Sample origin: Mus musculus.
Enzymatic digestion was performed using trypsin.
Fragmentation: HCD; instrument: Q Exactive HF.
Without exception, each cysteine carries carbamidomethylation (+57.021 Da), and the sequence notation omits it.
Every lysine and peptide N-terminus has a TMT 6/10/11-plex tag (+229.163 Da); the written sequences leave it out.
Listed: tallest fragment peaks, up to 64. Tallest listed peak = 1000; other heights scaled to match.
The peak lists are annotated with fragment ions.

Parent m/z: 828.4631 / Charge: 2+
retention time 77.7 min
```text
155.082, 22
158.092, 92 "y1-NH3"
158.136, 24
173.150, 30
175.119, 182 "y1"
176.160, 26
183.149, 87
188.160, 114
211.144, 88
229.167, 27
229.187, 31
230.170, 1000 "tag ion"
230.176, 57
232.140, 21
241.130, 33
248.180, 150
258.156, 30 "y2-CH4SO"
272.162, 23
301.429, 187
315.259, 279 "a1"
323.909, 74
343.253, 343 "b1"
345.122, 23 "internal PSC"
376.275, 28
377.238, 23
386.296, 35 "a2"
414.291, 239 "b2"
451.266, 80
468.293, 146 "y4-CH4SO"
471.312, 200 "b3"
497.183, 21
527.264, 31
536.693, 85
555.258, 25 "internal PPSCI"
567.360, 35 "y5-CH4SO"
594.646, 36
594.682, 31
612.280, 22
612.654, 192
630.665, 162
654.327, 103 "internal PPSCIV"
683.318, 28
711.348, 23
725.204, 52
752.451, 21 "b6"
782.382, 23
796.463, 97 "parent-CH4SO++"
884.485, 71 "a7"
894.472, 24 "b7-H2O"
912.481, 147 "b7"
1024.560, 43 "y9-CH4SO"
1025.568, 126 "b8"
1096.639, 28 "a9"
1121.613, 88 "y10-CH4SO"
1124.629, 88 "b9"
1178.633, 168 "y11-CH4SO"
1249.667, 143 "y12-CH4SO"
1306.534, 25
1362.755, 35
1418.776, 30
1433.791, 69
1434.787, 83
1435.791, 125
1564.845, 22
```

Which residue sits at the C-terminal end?
R (arginine).

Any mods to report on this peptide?
Yes, it bears oxidation on M12.

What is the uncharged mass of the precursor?
That works out to 1654.912 Da: (m/z − 1.00728) × 2.

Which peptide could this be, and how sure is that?
LAGPPSCIVPLM[Oxidation]R [99%]

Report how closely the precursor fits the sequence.
Calc. m/z 828.4624, error +0.9 ppm.

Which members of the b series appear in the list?
b1, b2, b3, b6, b7, b8 and b9.